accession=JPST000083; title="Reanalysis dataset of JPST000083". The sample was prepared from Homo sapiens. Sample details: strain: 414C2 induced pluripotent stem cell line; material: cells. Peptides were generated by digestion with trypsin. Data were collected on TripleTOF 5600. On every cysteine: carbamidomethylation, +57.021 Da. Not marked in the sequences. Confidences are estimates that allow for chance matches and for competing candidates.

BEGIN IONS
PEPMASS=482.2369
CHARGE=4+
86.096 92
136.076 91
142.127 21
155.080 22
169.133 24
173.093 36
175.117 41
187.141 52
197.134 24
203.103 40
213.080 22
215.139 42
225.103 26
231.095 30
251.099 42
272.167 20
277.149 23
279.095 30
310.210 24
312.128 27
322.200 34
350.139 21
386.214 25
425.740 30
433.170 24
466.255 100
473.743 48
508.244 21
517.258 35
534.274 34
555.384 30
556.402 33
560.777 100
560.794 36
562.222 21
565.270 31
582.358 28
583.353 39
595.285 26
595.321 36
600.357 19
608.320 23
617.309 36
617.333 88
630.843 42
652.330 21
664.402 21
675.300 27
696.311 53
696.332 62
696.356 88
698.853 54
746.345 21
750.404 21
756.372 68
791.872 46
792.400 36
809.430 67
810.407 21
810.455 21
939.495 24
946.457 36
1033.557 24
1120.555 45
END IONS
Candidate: LTEADYLSSHLTEGPHR
Assignment confidence: confident, 99%
Organism: Homo sapiens
Order taken from the database: L1-T2, G14-H16
Annotation:
ion	m/z
y1	175.117
y4	466.255
y5	595.285
y6	696.332
y7	809.430
y8++	473.743
y9++	517.258
y10	1120.555
y10++	560.777
y11++	617.309
y12++	698.853
y13++	756.372
y14++	791.872
b2	215.139
y7-NH3	792.400
y11-H2O++	608.320
b6-H2O	675.300
a2	187.141
internal GP	155.080
internal TE-CO	203.103
internal TE	231.095
internal DY-CO	251.099
internal DY	279.095
internal SSH	312.128
imm. L/I	86.096
imm. Y	136.076